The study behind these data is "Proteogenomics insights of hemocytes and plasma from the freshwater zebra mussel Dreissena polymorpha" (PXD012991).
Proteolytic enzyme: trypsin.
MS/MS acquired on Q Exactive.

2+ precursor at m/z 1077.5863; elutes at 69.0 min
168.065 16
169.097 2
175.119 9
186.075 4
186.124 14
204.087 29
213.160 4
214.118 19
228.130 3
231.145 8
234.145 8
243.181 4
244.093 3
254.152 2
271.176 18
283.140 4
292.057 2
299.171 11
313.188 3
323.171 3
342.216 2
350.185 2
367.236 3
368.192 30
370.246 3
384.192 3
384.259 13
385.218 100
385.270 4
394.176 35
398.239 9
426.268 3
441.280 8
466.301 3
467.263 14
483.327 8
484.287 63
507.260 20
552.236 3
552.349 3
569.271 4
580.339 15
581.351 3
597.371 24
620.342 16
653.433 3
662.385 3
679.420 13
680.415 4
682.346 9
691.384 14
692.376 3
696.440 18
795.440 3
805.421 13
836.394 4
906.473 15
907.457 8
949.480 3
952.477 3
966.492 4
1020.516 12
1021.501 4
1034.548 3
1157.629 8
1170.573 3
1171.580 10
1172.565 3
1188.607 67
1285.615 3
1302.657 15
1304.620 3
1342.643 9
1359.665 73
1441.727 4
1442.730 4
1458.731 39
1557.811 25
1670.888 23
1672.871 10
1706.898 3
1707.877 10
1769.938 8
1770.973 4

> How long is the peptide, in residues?
Its length is 20 residues.

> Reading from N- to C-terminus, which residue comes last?
Lysine, symbol K.

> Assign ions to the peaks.
385.218 (b3), 1359.665 (y13), 1188.607 (y11), 484.287 (b4), 1458.731 (y14), 394.176 (y3), 368.192 (b3-17), 1557.811 (y15), 597.371 (b5), 1670.888 (y16), 507.260 (y4), 214.118 (b2), 696.440 (b6), 271.176 (int(VK(+43.01))), 620.342 (y5), 906.473 (y8), 580.339 (b5-17), 1302.657 (y12), 467.263 (b4-17), 186.124 (a2), 691.384 (y6), 679.420 (b6-17), 384.259 (int(K(+43.01)VI)), 805.421 (y7), 1020.516 (y9), 299.171 (int(NAL)), 1171.580 (y11-17), 1342.643 (y13-17), 234.145 (y2), 1769.938 (y17), 483.327 (int(VK(+43.01)VI)), 283.140 (int(NPA)), 1442.730 (y14-17 13C), 569.271 (int(PANTNA)), 243.181 (int(VK(+43.01)-28)), 1441.727 (y14-17), 213.160 (int(VI)), 1285.615 (y12-17), 370.246 (int(VK(+43.01)V)), 169.097 (int(PA))

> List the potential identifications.
NVK(+43.01)VIVVGNPANTNALIC(+57.02)SK
ID confidence: 90%

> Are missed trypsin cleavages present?
No site was missed.

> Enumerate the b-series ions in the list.
b2, b3, b4, b5 and b6.

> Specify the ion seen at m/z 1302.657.
The identity of the m/z 1302.657 peak is y12: the last 12 residues (NPANTNALICSK), charge 1+.